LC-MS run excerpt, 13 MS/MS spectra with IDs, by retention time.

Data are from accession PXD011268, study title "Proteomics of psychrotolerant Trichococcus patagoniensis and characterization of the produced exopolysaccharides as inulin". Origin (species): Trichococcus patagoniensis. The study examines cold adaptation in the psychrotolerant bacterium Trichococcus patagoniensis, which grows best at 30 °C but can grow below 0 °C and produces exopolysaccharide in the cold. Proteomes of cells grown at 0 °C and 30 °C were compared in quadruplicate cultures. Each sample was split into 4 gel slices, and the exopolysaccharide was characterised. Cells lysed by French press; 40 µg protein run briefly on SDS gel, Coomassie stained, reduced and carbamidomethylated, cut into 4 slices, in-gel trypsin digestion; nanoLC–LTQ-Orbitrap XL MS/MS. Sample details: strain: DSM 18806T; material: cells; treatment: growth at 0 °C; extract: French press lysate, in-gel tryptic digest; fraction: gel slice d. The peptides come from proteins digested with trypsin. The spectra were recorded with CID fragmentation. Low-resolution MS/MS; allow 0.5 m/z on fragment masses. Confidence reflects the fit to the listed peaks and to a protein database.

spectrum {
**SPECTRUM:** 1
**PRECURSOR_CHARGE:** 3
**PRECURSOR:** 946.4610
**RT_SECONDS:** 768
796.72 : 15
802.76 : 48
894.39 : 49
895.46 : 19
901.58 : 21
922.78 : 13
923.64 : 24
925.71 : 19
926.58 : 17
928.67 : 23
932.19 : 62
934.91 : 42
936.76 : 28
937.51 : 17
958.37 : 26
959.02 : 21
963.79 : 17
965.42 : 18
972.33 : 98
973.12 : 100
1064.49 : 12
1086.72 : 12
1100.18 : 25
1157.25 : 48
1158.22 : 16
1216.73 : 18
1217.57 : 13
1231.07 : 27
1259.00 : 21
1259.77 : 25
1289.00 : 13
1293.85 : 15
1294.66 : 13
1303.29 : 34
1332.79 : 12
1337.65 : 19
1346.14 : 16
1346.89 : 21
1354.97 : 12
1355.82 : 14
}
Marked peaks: y9 (894.39), y10 +A (965.42), y20(2+) (934.91), y24(3+) (802.76), b17(2+) (901.58), b19(2+) +AA (972.33), b21(2+) +PS (1064.49), b22(2+) +A (1100.18), b23(2+) +N (1157.25), b24(2+) +F (1231.07), b27(2+) +GSS (1346.14), y9 M+1 (895.46)
Suggested sequence: TTTEQRPRETGAGSSNQAAPSANFGSSK
Confidence: 90%
Formula: C114H185N39O46
Precursor error: +9.7 ppm
Intensity explained: 40%
Backbone bonds with an ion: 10 of 27
Organism: Trichococcus patagoniensis
Neutral mass: 2836.361 Da

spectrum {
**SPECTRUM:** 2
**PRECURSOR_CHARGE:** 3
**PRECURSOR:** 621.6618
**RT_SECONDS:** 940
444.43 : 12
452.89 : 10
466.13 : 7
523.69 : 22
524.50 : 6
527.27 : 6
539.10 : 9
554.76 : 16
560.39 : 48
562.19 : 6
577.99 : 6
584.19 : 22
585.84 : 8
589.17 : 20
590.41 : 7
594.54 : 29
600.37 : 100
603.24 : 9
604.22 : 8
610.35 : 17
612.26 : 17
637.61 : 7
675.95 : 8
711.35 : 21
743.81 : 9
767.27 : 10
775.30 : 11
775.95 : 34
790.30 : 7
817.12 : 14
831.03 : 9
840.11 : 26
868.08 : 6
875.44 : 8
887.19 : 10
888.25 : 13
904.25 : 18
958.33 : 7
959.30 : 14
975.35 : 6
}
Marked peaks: y6 (589.17), y8 +NS (790.30), y9 +N (904.25), y9(2+) (452.89), y10 +A (975.35), y11(2+) +A (523.69), y14(2+) +IM[Oxidation]D (711.35), y15(2+) +E (775.95), y16(3+) +K (560.39), y17(2+) +A (875.44), b7 (817.12), b8 +A (888.25), b9 +A (959.30), b12(2+) +NNS (637.61), y10-NH3 (958.33), a5 (527.27)
Suggested sequence: LAKEIM[Oxidation]DAANNSGASVKK
Confidence: 99%
Formula: C77H135N23O28S
Precursor error: +3.7 ppm
Intensity explained: 41%
Backbone bonds with an ion: 9 of 17
Organism: Trichococcus patagoniensis
Neutral mass: 1861.964 Da

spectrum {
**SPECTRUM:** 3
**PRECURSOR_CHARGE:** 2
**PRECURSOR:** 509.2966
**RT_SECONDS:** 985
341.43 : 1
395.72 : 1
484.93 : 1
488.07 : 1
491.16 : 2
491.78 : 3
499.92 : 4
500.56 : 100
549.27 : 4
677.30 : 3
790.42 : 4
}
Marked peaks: y4 (549.27), y5 +K (677.30), y6 +I (790.42), precursor-H2O(2+) (500.56)
Suggested sequence: QVIKTWSR
Confidence: 90%
Formula: C46H76N14O12
Precursor error: +1.9 ppm
Intensity explained: 89%
Backbone bonds with an ion: 3 of 7
Organism: Trichococcus patagoniensis
Neutral mass: 1016.579 Da

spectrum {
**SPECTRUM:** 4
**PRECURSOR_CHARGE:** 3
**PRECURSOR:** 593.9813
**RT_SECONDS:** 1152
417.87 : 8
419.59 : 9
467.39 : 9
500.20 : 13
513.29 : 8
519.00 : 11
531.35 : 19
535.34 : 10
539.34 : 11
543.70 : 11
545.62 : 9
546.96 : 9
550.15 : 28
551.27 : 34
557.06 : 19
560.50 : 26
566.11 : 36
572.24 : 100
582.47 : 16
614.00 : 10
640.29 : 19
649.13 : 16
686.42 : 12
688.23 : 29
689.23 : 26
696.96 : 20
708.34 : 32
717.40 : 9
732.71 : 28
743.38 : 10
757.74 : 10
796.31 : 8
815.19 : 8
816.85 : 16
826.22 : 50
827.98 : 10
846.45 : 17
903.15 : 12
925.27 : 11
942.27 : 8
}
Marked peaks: y6 (686.42), y7 +E (815.19), y12(2+) (708.34), y14(2+) +HV (826.22), y14(3+) (551.27), b7(2+) (419.59)
Suggested sequence: KHVPVYIQEDMVGHK
Confidence: 85%
Alternative assignments: ARGVEFGEGNIVKQM[Oxidation]K at M+1, 10%
More than one sequence is compatible with the scan.
Formula: C80H126N22O22S
Precursor error: +4.7 ppm
Intensity explained: 19%
Backbone bonds with an ion: 5 of 14
Organism: Trichococcus patagoniensis
Neutral mass: 1778.922 Da

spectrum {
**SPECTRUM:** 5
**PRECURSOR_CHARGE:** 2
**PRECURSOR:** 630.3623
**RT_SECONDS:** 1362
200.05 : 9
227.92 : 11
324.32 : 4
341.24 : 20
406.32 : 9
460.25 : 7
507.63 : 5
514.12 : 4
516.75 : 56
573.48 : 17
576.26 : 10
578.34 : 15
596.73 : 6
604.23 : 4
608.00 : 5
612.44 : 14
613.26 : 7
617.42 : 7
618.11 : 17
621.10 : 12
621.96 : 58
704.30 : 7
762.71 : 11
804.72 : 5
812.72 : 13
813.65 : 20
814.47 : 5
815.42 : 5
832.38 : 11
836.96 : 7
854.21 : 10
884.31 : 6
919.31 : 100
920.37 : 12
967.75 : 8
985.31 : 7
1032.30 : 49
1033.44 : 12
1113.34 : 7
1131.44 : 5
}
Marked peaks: y3 +MKK (406.32), y5 +GI (576.26), y6 +Q (704.30), y7 +Q (832.38), y8 +S (919.31), y8(2+) (460.25), y9 +L (1032.30), y9(2+) (516.75), y10(2+) +L (573.48), b2 +NL (227.92), b3 +L (341.24), b8 (854.21), b9 +M (985.31), b10 +K (1113.34), y7-NH3 (815.42), b3-NH3 (324.32), a2 (200.05), precursor-H2O(2+) (621.10), y8 M+1 (920.37), y9 M+1 (1033.44)
Suggested sequence: NLLSQQGIMKK
Confidence: 99%
Formula: C54H98N16O16S
Precursor error: +2.6 ppm
Intensity explained: 63%
Backbone bonds with an ion: 9 of 10
Organism: Trichococcus patagoniensis
Neutral mass: 1258.710 Da

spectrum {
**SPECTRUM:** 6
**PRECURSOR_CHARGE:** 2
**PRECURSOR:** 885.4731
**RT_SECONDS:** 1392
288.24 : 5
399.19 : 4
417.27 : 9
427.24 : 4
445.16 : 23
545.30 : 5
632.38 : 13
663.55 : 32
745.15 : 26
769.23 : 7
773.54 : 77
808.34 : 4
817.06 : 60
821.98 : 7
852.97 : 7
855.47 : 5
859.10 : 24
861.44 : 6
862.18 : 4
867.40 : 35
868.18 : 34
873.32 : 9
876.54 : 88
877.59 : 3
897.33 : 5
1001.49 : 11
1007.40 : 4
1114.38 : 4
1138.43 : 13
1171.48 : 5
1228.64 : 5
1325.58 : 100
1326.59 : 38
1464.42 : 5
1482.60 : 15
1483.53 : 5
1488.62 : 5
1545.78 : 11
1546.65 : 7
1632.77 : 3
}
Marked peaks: y2 +LR (288.24), y3 +E (417.27), y5 +AG (545.30), y6 +S (632.38), y8 +QI (873.32), y9 +K (1001.49), y11 +GL (1171.48), y12 +G (1228.64), y13 +P (1325.58), y13(2+) (663.55), y14 +Y (1488.62), y15 +G (1545.78), y15(2+) (773.54), y16 +S (1632.77), y16(2+) (817.06), b4 (445.16), b8 (769.23), b9 +K (897.33), b11 +QI (1138.43), b15 (1482.60), y3-H2O (399.19), y8-H2O (855.47), b4-H2O (427.24), b10-H2O (1007.40), y7 or y14(2+) (745.15), precursor-H2O(2+) (876.54), y13 M+1 (1326.59), b15 M+1 (1483.53), y15 M+1 (1546.65)
Suggested sequence: HSGYPGGLKQISAGELR
Confidence: 99%
Formula: C77H124N24O24
Precursor error: +5.4 ppm
Intensity explained: 82%
Backbone bonds with an ion: 12 of 16
Organism: Trichococcus patagoniensis
Neutral mass: 1768.932 Da

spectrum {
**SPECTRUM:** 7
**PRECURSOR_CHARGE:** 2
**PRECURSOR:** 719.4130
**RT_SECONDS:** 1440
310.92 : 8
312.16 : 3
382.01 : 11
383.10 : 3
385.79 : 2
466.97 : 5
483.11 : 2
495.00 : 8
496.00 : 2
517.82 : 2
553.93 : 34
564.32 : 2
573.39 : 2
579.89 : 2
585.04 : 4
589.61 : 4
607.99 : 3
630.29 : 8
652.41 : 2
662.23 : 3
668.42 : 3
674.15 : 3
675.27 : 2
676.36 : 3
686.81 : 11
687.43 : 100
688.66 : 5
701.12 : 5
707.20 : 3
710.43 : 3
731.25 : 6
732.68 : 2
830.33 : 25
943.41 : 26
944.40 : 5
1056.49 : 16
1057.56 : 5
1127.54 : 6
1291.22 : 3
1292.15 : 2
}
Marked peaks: y5 (573.39), y6 +G (630.29), y7 +T (731.25), y8 +V (830.33), y9 +I (943.41), y10 +I (1056.49), y11 +A (1127.54), y11(2+) (564.32), b2 +M[Oxidation]Y (310.92), b3 +A (382.01), b4 +I (495.00), b6 +IV (707.20), b11(2+) (589.61), a4 (466.97), precursor-H2O(2+) (710.43), b3 M+1 (383.10), b4 M+1 (496.00), y9 M+1 (944.40), y10 M+1 (1057.56)
Suggested sequence: M[Oxidation]YAIIVTGGKQLK
Confidence: 99%
Formula: C65H112N16O18S
Precursor error: +3.7 ppm
Intensity explained: 43%
Backbone bonds with an ion: 8 of 12
Organism: Trichococcus patagoniensis
Neutral mass: 1436.811 Da

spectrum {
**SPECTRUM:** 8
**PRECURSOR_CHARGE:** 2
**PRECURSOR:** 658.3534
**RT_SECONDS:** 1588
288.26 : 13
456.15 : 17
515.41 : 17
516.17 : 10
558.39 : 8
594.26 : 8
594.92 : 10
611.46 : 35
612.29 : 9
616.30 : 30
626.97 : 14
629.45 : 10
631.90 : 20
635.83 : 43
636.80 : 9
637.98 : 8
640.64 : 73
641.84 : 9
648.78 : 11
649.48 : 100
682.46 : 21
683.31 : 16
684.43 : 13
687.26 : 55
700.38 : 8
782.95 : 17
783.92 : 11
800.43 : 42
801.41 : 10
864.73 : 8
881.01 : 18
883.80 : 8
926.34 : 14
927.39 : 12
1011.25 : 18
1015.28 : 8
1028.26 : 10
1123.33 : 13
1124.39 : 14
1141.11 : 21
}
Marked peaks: y2 +IR (288.26), y4 +NI (515.41), y5 +T (616.30), y6 +A (687.26), y7 +L (800.43), y9 +NT (1015.28), b7 (700.38), b10 +TNI (1028.26), b11-NH3 (1124.39), precursor-H2O(2+) (649.48)
Suggested sequence: GNENTLATNIIR
Confidence: 99%
Formula: C54H94N18O20
Precursor error: +2.3 ppm
Intensity explained: 37%
Backbone bonds with an ion: 6 of 11
Organism: Trichococcus patagoniensis
Neutral mass: 1314.692 Da

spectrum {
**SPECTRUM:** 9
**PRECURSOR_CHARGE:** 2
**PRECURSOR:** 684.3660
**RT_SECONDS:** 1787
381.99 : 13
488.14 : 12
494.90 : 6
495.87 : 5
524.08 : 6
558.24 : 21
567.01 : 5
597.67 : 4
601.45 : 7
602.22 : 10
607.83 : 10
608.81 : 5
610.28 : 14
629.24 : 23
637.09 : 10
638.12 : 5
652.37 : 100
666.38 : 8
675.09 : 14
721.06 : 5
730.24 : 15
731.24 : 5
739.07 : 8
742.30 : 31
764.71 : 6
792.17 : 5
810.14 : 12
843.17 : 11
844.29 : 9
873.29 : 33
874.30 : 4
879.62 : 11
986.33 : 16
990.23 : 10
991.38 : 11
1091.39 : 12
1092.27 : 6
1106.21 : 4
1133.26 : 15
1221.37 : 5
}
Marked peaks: y5 (558.24), y6 +A (629.24), y7 +L (742.30), y8 +M (873.29), y9 +L (986.33), y10 +F (1133.26), b3 +SM[Oxidation]F (381.99), b4 +L (494.90), b6 +ML (739.07), b7 +A (810.14), b10 +PKA (1106.21), b11 +D (1221.37), b6-H2O (721.06), b7-H2O (792.17), precursor-H2O(2+) (675.09), y8 M+1 (874.30)
Suggested sequence: SM[Oxidation]FLMLAPKADK
Confidence: 90%
Formula: C61H102N14O17S2
Precursor error: +13.6 ppm
Intensity explained: 42%
Backbone bonds with an ion: 8 of 11
Organism: Trichococcus patagoniensis
Neutral mass: 1366.717 Da

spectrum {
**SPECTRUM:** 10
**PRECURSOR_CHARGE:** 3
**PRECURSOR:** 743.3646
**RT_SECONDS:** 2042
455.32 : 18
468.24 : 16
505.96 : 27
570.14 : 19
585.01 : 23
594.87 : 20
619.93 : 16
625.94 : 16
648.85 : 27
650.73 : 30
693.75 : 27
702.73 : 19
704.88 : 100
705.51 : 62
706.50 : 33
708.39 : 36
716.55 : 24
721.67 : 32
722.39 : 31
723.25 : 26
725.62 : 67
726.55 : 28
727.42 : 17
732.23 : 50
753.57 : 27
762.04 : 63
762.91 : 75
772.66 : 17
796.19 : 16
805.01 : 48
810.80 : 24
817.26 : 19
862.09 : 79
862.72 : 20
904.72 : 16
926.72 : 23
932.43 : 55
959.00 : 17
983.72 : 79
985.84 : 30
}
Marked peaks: y9 (932.43), y15(2+) (805.01), y16(2+) +N (862.09), y17(2+) +E (926.72), y18(2+) +N (983.72), b4 (505.96), b5 +N (619.93), b11(2+) (648.85), b13(2+) +NI (762.04), b14(2+) +P (810.80)
Suggested sequence: DM[Oxidation]NENPVLHETNIPFSVAGK
Confidence: 90%
Formula: C96H150N26O33S
Precursor error: +6.3 ppm
Intensity explained: 32%
Backbone bonds with an ion: 7 of 19
Organism: Trichococcus patagoniensis
Neutral mass: 2227.072 Da

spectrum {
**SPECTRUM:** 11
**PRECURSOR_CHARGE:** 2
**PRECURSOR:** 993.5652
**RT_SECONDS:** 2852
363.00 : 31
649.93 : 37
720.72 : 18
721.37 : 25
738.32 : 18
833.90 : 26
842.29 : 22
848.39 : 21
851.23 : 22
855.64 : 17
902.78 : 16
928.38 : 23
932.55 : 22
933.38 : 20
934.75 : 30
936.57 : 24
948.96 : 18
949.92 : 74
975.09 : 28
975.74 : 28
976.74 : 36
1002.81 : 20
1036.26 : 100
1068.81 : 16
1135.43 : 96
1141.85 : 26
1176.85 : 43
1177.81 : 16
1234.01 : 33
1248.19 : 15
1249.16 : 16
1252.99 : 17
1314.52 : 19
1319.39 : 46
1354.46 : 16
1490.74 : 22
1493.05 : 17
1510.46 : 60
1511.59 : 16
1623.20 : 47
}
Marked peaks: y3 +TDK (363.00), y8 (848.39), y10 +ST (1036.26), y11 +V (1135.43), y13 +AI (1319.39), b8 (738.32), b9 +I (851.23), b14 (1354.46), b16 +GV (1510.46), b8-NH3 (721.37), b16 M+1 (1511.59)
Suggested sequence: VLNGLGIAIVSTSEGVITDK
Confidence: 90%
Formula: C87H152N22O30
Precursor error: +5.7 ppm
Intensity explained: 38%
Backbone bonds with an ion: 8 of 19
Organism: Trichococcus patagoniensis
Neutral mass: 1985.116 Da

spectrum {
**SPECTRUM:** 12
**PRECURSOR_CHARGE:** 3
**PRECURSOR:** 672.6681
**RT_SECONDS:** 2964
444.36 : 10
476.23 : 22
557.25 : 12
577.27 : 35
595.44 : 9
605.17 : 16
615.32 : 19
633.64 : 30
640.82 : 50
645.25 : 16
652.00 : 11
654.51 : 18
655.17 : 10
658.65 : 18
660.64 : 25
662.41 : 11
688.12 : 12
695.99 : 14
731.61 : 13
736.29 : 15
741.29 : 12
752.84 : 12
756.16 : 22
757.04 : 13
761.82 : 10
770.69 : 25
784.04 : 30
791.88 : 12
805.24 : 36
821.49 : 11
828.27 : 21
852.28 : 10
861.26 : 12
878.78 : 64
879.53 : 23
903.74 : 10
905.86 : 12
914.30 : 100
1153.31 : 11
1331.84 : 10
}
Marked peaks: y4 (476.23), y5 +E (605.17), y6 +M (736.29), y9 +C[Carbamidomethyl]KE (1153.31), y9(2+) (577.27), y10(2+) +I (633.64), y12(2+) +TL (741.29), y13(2+) +E (805.24), y14(2+) +F (878.78), y15(2+) +A (914.30), b11(2+) (640.82), b13(2+) +ME (770.69), b14(2+) +T (821.49), b13-H2O(2+) (761.82)
Suggested sequence: STAFETLIC[Carbamidomethyl]KEMETVTR
Confidence: 99%
Formula: C85H142N22O30S2
Precursor error: +6.0 ppm
Intensity explained: 53%
Backbone bonds with an ion: 10 of 16
Organism: Trichococcus patagoniensis
Neutral mass: 2014.982 Da

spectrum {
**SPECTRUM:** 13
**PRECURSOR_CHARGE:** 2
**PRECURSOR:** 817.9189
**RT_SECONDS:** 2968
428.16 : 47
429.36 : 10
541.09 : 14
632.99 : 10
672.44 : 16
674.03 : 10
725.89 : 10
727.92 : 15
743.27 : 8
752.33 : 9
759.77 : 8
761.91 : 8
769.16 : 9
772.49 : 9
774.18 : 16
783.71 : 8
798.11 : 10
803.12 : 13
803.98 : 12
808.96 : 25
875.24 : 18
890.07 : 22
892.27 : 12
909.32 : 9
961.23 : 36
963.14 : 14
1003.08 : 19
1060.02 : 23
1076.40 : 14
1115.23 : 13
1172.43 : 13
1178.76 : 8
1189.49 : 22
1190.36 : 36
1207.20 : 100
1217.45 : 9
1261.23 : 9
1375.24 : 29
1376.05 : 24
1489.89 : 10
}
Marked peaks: y4 (428.16), y5 +I (541.09), y7 +AM (743.27), y8 +F (890.07), y9 +A (961.23), y12 +GGW (1261.23), y14(2+) +QN (752.33), b6 (674.03), b8 +AF (892.27), b9 +A (963.14), b11 +MI (1207.20), b7-NH3 (727.92), b8-NH3 (875.24), b11-NH3 (1190.36), b13 or y13 (1375.24), precursor-H2O(2+) (808.96), y4 M+1 (429.36)
Suggested sequence: MQNGGWAFAMIPAIK
Confidence: 99%
Formula: C75H115N19O18S2
Precursor error: +7.6 ppm
Intensity explained: 59%
Backbone bonds with an ion: 8 of 14
Organism: Trichococcus patagoniensis
Neutral mass: 1633.823 Da